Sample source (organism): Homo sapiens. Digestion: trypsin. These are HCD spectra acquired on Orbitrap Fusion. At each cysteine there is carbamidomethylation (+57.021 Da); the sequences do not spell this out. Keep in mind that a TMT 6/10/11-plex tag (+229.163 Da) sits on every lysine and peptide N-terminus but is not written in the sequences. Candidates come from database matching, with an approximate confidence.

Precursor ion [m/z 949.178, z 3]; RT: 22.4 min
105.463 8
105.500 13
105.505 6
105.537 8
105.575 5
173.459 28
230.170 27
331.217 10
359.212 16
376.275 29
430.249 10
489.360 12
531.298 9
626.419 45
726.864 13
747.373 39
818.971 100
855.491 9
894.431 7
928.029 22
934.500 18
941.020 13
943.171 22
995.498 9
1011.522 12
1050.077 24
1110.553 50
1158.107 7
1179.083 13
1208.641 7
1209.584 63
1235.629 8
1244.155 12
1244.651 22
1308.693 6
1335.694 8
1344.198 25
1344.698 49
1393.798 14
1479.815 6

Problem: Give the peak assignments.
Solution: 230.17 is cleaved tag, 331.22 is a1, 359.21 is b1, 376.28 is y1, 430.25 is b2, 489.36 is y2, 531.30 is b3, 626.42 is y3, 726.86 is b11++, 747.37 is b5, 818.97 is y13++, 855.49 is y6, 894.43 is b6, 943.17 is precursor-H2O+++, 995.50 is b7, 1050.08 is y17++, 1110.55 is b19++, 1158.11 is y19++, 1179.08 is b20++, 1208.64 is y20++, 1209.58 is b9, 1235.63 is b21++, 1244.16 is y21++, 1244.65 is y21++ 13C, 1393.80 is y11

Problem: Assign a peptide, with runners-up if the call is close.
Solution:
1. EATTDFTVDSRPLTQVGGDHIK, almost certain, 99%